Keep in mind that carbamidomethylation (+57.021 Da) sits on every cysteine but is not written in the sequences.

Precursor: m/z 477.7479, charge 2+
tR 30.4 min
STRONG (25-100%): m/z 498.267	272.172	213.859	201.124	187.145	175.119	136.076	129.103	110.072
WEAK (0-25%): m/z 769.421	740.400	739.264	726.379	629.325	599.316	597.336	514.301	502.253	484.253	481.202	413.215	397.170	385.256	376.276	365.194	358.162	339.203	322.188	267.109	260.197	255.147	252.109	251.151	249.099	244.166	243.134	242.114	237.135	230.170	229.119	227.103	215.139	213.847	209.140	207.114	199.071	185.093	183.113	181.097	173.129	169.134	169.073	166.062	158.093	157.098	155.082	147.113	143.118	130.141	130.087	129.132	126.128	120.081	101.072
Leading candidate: VEELAHEK
Estimated probability: 0.98
Calculated mass: 953.4818 Da
Explained intensity: 34%
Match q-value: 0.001
Protein match: Uncharacterized protein LOC321113 (neff1, Q7SZP4)
Location: 156-163
Taxon: Danio rerio
Measured neutral mass: 953.481 Da
Ions assigned: Imm-H (110.07), y1-H2O (129.10), y1-NH3 (130.09), y1 (147.11), a2 (201.12), b2 (229.12), int(LAH) (322.19), b3 (358.16), y3 (413.22), y4 (484.25), y5 (597.34), y6 (726.38)

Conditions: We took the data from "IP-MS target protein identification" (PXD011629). Conditions of this sample: material: SDS-PAGE gel band of immunoprecipitate; treatment: immunoprecipitation with monoclonal antibody; extract: antibody pull-down, in-gel digest. The digest was prepared with trypsin. Fragmentation used: HCD.